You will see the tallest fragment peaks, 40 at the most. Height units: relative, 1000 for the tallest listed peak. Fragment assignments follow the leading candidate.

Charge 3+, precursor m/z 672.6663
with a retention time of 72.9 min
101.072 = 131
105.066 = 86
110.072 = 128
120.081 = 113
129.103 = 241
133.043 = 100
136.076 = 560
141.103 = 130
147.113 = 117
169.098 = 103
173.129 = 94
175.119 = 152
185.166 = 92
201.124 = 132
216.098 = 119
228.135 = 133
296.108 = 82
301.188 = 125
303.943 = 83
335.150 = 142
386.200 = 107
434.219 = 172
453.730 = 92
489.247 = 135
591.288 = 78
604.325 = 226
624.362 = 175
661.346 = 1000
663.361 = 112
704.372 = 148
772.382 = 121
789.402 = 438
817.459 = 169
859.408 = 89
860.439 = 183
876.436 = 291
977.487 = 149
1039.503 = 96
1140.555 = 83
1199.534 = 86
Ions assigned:
* 175.12 = y1 +R
* 335.15 = y2 +C[Carbamidomethyl]
* 434.22 = y3 +V
* 604.33 = y5 +GL
* 661.35 = y6 +G
* 789.40 = y7 +Q
* 876.44 = y8 +S
* 1039.50 = y9 +Y
* 1199.53 = y10 +C[Carbamidomethyl]
* 169.10 = b2 +AP
* 591.29 = b6
* 704.37 = b7 +L
* 817.46 = b8 +I
* 977.49 = b9 +C[Carbamidomethyl]
* 489.25 = b9++
* 1140.56 = b10 +Y
* 772.38 = y7-NH3
* 859.41 = y8-NH3
* 141.10 = a2
* 216.10 = internal SQ
* 228.14 = internal GGL
* 101.07 = immonium Q
* 110.07 = immonium H
* 133.04 = immonium C(cam)
* 136.08 = immonium Y
Shortlist: {"APEGVHLIC[Carbamidomethyl]YSQGGLVC[Carbamidomethyl]R": "near certain"}
Mods: carbamidomethylation on C9 and carbamidomethylation on C17
Formula: C86H138N26O26S2
Precursor error: +2.7 ppm
Explained intensity: 73%
Backbone bonds with an ion: 12 of 17
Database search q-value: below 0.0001
Protein: Lysosomal thioesterase PPT2 (Ppt2, O35448)
Position in protein: 101-118
Organism: Mus musculus
Observed mass: 2014.977 Da
Order not shown by the fragments: A1-P2, E3-H6, G14-L15

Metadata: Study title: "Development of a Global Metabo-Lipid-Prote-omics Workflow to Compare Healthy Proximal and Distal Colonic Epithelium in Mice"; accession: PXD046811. Taxon: Mus musculus. Sample details: genotype: wild type; health: healthy. The enzyme used for digestion was trypsin. Spectra were recorded on Q Exactive HF-X using HCD fragmentation.